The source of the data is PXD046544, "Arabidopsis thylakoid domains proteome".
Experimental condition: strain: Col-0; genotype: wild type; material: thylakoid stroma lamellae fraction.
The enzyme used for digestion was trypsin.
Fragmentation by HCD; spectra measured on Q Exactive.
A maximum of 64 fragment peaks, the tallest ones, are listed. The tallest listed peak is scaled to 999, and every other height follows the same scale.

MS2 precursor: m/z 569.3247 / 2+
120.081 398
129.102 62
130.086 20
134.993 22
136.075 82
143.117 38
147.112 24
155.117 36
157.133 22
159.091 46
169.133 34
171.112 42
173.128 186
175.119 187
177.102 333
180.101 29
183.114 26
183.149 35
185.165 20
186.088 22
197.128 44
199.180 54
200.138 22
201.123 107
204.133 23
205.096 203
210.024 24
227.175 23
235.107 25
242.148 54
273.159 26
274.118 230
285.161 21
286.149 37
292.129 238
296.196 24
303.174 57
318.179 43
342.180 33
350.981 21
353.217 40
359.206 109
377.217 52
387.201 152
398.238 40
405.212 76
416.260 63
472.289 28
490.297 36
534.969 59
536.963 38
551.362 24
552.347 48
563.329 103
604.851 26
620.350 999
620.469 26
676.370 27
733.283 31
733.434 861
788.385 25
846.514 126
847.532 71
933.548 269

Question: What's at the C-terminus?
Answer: That is arginine (R).

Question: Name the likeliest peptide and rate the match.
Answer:
- GFSILGFIQR [99%]

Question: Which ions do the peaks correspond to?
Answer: imm(F) 120.081; int(LG-CO) 143.117; int(LG) 171.112; int(SI-CO) 173.128; y1+ 175.119; a2+ 177.102; int(SI-H2O) 183.114; int(IL-CO) 199.180; int(SI) 201.123; b2+ 205.096; int(IL) 227.175; int(FS) 235.107; int(IQ) 242.148; b3-H2O+ 274.118; y2-NH3+ 286.149; b3+ 292.129; y2+ 303.174; int(LGF) 318.179; a4+ 377.217; b4-H2O+ 387.201; b4+ 405.212; y3+ 416.260; y4+ 563.329; y5+ 620.350; y6+ 733.434; y7+ 846.514; y8+ 933.548

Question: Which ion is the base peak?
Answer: That peak, m/z 620.350, is y5+: the last 5 residues (GFIQR), charge 1+.

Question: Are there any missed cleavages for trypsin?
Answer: Missed sites: 0.

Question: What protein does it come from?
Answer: Aspartate aminotransferase (AT9943_LOCUS19581, A0A7G2FAU0), residues 174 to 183; the same sequence is also encoded elsewhere (other genes: 2).